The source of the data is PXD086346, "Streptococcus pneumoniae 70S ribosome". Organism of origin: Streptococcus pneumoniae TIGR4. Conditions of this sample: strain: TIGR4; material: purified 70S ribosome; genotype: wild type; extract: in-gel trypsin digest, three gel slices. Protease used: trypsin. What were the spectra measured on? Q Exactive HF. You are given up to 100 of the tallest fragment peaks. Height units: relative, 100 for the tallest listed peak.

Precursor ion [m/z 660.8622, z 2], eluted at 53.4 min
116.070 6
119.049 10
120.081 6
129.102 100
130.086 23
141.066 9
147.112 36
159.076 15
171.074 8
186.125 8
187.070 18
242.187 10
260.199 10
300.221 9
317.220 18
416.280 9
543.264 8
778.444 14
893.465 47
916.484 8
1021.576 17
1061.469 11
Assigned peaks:
120.08,F immonium
129.10,y1-H2O+
130.09,y1-NH3+
147.11,y1+
159.08,a2+
187.07,b2+
242.19,y2-H2O+
260.20,y2+
317.22,y3+
416.28,y4+
778.44,y7+
893.47,y8+
1021.58,y9+
Best match: GEIKDFSQVGIK
Estimated probability: 99%
PTMs: none | Calculated monoisotopic mass: 1319.7085 Da | Bonds covered: 8 of 11 | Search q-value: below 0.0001 | Protein match: Oligopeptide-binding protein AliA (aliA, P35592) | Position in protein: 151-162 | Species: Streptococcus pneumoniae | Measured neutral mass: 1319.710 Da